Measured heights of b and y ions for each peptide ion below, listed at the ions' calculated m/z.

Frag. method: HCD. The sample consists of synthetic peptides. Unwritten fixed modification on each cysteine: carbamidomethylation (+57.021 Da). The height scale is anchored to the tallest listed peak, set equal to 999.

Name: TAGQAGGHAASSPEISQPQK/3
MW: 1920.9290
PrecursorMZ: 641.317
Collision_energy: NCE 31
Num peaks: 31
147.113 150 y1
173.092 582 b2
230.114 99 b3
358.172 52 b4
372.224 482 y3
376.178 61 b9^2
411.696 36 b10^2
429.209 56 b5
463.751 531 y8^2
500.283 44 y4
507.267 40 y9^2
587.315 233 y5
611.776 51 b14^2
668.318 45 b15^2
680.311 50 b8
700.399 182 y6
711.834 51 b16^2
747.371 215 y15^2
782.889 345 y16^2
822.385 170 b10
829.441 128 y7
846.919 78 y17^2
875.429 999 y18^2
909.417 55 b11
910.948 118 y19^2
926.494 322 y8
996.449 173 b12
1013.526 59 y9
1100.558 105 y10
1171.595 93 y11
1242.632 107 y12

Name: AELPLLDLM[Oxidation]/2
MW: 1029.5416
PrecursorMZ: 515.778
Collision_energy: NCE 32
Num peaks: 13
166.053 999 y1
201.087 989 b2
279.137 320 y2
314.171 143 b3
394.164 153 y3
411.224 85 b4
507.248 123 y4
620.332 24 y5
637.392 59 b6
717.385 470 y6
752.419 45 b7
830.469 66 y7
865.503 16 b8

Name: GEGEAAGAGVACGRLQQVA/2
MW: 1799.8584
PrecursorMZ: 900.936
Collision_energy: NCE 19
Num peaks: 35
187.071 32 b2
189.123 12 y2
244.093 18 b3
317.182 114 y3
373.135 41 b4
444.173 68 b5
445.241 58 y4
515.210 151 b6
558.325 26 y5
572.231 70 b7
643.268 208 b8
679.354 57 y14^2
700.290 51 b9
714.872 73 y15^2
742.849 41 b16^2
771.447 95 y7
779.394 17 y16^2
799.358 234 b10
806.878 508 b17^2
807.904 118 y17^2
856.413 999 b18^2
870.395 118 b11
931.478 210 y8
1002.515 474 y9
1030.426 60 b12
1087.447 19 b13
1101.583 86 y10
1158.605 352 y11
1229.642 116 y12
1243.548 60 b14
1286.663 365 y13
1356.632 104 b15
1357.700 151 y14
1428.738 43 y15
1484.691 146 b16

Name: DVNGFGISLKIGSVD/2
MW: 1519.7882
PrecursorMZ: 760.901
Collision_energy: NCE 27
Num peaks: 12
134.045 132 y1
215.103 390 b2
233.113 282 y2
329.146 173 b3
386.167 492 b4
618.346 390 y6
694.383 178 b14^2
818.462 894 y8
931.546 247 y9
988.567 999 y10
1135.636 175 y11
1192.657 331 y12